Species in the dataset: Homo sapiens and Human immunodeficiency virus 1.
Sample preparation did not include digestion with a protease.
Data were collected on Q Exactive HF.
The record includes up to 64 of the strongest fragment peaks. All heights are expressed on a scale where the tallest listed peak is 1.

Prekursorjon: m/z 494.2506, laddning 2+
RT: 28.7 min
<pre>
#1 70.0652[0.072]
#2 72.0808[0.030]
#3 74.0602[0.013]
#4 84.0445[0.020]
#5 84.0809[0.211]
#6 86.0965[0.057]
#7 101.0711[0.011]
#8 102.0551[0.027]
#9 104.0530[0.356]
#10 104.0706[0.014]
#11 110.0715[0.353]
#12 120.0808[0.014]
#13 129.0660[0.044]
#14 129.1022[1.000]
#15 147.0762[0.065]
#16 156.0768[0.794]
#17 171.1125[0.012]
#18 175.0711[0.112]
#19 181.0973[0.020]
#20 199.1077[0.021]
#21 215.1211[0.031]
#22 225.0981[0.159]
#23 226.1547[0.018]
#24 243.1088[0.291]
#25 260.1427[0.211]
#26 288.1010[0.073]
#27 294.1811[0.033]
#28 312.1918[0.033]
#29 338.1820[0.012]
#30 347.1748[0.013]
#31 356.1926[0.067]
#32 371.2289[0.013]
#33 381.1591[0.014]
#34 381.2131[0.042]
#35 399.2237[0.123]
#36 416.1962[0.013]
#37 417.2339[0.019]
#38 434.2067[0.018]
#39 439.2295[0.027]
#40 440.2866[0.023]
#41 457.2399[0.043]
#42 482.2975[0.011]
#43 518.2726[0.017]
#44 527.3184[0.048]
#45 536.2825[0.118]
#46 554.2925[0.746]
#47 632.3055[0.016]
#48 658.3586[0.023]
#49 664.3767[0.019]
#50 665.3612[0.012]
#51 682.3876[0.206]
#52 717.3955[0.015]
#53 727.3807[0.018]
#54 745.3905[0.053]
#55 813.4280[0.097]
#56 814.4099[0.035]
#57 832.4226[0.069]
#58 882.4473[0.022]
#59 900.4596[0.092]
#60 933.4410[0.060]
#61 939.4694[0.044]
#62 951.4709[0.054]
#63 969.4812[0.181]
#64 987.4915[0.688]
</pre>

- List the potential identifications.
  {"SSMKPTLSH": "99%"}

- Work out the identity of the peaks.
  70.07	imm(P)
74.06	imm(T)
84.08	imm(K-NH3)
86.10	imm(L/I)
104.05	imm(M)
110.07	imm(H)
147.08	a2
156.08	y1
171.11	int(PT-CO)
175.07	b2
181.10	int(PT-H2O)
199.11	int(PT)
225.10	y2-H2O
226.15	int(KP)
243.11	y2
260.14	int(MK)
288.10	b3-H2O
294.18	int(PTL-H2O)
312.19	int(PTL)
338.18	y3-H2O
347.17	int(SMK)
356.19	y3
399.22	int(PTLS)
416.20	b4-H2O
434.21	b4
439.23	y4-H2O
440.29	int(KPTL)
457.24	y4
536.28	y5-H2O
554.29	y5
632.31	b6
664.38	y6-H2O
665.36	y6-NH3
682.39	y6
717.40	a7
727.38	b7-H2O
745.39	b7
813.43	y7
814.41	b8-H2O
832.42	b8
882.45	y8-H2O
900.46	y8
987.49	precursor

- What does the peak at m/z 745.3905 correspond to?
  m/z 745.3905 corresponds to b7, i.e. the first 7 residues (SSMKPTL), charge 1+.

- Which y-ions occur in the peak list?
  y1, y2, y3, y4, y5, y6, y7 and y8.

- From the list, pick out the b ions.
  b2, b4, b6, b7 and b8.